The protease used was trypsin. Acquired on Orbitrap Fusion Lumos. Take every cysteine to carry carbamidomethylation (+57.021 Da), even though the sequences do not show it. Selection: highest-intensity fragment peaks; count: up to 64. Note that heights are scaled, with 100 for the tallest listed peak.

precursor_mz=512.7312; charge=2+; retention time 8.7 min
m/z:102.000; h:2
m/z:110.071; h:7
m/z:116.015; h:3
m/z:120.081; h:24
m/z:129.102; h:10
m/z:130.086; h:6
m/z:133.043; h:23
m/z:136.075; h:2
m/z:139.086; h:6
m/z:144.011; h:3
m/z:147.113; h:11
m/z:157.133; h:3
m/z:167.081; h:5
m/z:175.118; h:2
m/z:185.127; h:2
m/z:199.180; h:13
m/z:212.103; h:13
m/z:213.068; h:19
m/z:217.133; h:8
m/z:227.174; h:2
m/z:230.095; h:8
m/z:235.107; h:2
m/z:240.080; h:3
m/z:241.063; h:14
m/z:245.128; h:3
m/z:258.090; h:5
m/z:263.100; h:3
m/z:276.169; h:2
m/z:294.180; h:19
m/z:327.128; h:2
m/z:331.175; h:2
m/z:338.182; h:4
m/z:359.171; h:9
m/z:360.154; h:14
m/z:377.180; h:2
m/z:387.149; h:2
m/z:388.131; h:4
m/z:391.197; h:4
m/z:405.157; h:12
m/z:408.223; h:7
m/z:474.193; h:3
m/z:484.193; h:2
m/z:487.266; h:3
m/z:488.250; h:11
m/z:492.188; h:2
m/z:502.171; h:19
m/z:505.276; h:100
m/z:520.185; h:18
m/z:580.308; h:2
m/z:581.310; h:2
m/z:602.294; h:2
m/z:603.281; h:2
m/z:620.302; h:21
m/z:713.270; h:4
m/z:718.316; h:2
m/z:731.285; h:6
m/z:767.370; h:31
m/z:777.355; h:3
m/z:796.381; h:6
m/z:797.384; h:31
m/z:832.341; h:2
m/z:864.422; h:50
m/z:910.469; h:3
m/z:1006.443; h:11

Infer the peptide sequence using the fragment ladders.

In neutral form, the 2+ precursor at m/z 512.7312 has a mass of 1023.448 Da.

With water plus a proton (19.018) as the starting point, the y ladder from the C-terminus reads:
y1 147.113: +128.095 = K
y2 294.180: +147.067 = F
y3 408.223: +114.043 = N
y4 505.276: +97.053 = P
y5 620.302: +115.026 = D
y6 767.370: +147.068 = F
y7 864.422: +97.052 = P
Mass difference, last y ion to MH+: 160.03 = C(+57.02)

Starting from a proton (1.007), the b series reads from the N-terminus:
b2 258.090: +257.083 = a gap that could be C(+57.02) + P, or E + Q
b3 405.157: +147.067 = F
b4 520.185: +115.028 = D
b6 731.285: +211.100 = a gap that could be N + P
From the last b ion to the whole peptide (MH+, less water): 275.16 = a gap that could be F + K

Matched to CPFDPNFK, 1023.448 Da calc.

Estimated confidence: high
Annotation: 120.081 [F immonium], 129.102 [y1-18], 130.086 [y1-17], 133.043 [a1], 147.113 [y1], 212.103 [int. PN], 217.133 [int. PF-28], 230.095 [a2], 235.107 [int. FD-28], 240.080 [b2-18], 245.128 [int. PF], 258.090 [b2], 263.100 [int. FD], 276.169 [y2-18], 294.180 [y2], 327.128 [int. DPN], 359.171 [int. PNF], 360.154 [int. PFD], 387.149 [b3-18], 391.197 [y3-17], 405.157 [b3], 408.223 [y3], 487.266 [y4-18], 488.250 [y4-17], 492.188 [a4], 502.171 [b4-18], 505.276 [y4], 520.185 [b4], 602.294 [y5-18], 603.281 [y5-17], 620.302 [y5], 713.270 [b6-18], 718.316 [int. PFDPNF], 731.285 [b6], 767.370 [y6], 864.422 [y7]